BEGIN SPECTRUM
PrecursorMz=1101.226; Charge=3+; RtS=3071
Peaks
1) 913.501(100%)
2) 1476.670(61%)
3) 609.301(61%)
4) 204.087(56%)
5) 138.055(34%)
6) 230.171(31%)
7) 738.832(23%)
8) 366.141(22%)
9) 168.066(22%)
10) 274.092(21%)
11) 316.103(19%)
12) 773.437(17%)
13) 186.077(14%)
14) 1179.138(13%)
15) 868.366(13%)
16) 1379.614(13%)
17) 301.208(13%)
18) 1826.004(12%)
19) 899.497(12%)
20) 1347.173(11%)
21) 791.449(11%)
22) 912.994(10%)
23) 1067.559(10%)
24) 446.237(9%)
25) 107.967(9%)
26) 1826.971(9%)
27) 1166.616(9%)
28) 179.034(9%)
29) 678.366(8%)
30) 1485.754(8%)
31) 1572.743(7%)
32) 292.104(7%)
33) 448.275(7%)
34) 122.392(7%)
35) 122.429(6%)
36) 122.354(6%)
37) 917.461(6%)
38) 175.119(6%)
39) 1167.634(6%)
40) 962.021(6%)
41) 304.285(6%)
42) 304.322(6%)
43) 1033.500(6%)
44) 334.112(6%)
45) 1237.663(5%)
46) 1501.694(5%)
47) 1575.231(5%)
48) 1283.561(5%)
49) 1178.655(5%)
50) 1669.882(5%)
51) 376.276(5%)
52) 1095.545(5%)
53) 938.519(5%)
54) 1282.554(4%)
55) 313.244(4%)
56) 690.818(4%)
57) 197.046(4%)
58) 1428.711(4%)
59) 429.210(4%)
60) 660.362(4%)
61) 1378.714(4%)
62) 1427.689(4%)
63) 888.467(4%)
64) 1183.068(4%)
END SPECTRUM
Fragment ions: 175.119: y1 +R | 446.237: y4 +PSS | 609.301: y5 +Y | 1282.554: y11 | 1379.614: y12 +P | 1476.670: y13 +P | 738.832: y13 2+ | 917.461: y14 2+ +K(tmt) | 1427.689: y23 2+ | 301.208: b1 +(tmt)-A | 448.275: b2 +F | 678.366: b4 +TE | 791.449: b5 +L | 938.519: b6 +F | 1067.559: b7 +E | 1166.616: b8 +V | 1237.663: b9 +A | 1826.004: b12 +C(cam)AK(tmt) | 913.501: b12 2+ | 962.021: b13 2+ +P | 1347.173: b20 2+ | 1428.711: b21 2+ +Y | 429.210: y4-NH3 | 660.362: b4-H2O | 773.437: b5-H2O | 1095.545: parent-NH3 3+ | 230.171: cleaved tag | 1283.561: y11 isotope
Proposed sequence: (tmt)-AFTELFEVAC(cam)AK(tmt)PPPMGLC(cam)DYPSSR, 99%
Monoisotopic mass: 3300.6387 Da
Share of listed intensity explained: 54%
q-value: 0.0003
Protein match: Tubulin tyrosine ligase like 12 (Ttll12, D4A1Q9)
Organism: Rattus norvegicus
Residues the ladder does not order: T3-E4, C10-A11, P15-D20, P22-S24

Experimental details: The sample derives from Rattus norvegicus. The protease here was trypsin. The instrument in this experiment was Q Exactive HF; ions were fragmented by HCD.